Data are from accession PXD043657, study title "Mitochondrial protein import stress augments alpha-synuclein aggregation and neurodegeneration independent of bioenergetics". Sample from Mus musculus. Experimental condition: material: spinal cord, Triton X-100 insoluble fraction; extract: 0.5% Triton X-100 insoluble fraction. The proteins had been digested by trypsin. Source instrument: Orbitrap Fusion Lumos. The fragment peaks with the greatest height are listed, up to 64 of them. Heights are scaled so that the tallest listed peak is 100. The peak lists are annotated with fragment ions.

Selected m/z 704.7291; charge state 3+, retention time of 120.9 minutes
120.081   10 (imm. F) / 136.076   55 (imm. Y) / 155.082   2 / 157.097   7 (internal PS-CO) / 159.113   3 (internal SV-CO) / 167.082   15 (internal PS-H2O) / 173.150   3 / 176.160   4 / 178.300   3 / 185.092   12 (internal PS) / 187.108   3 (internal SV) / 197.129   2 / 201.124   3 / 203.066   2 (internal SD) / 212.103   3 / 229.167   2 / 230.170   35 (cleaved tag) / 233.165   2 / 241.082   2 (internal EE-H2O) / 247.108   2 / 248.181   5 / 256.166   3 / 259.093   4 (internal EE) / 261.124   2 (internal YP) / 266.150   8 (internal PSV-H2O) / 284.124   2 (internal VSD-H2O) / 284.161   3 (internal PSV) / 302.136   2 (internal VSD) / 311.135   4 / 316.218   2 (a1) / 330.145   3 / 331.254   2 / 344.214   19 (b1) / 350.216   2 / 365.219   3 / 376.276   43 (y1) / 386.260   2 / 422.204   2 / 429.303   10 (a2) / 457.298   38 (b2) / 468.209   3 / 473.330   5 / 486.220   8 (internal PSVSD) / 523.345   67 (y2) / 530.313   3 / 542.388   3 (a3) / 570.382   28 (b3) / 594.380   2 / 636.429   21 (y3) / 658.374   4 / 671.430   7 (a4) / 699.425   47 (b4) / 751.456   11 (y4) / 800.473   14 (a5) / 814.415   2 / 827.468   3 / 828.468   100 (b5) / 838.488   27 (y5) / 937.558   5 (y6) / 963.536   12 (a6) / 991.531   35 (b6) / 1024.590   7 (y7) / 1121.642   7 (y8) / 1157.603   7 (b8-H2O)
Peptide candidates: {"[+229.1629]-NILEEYPSVSDIFK[+229.1629]": 0.99}
Modifications: a TMT 6/10/11-plex tag on the N-terminus and a TMT 6/10/11-plex tag on K14 | Theoretical neutral mass: 2111.1556 Da | Share of listed intensity explained: 90% | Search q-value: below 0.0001 | Protein match: Sacsin (Sacs, Q9JLC8) | Measured neutral mass: 2111.165 Da | Stretches of unproven order: none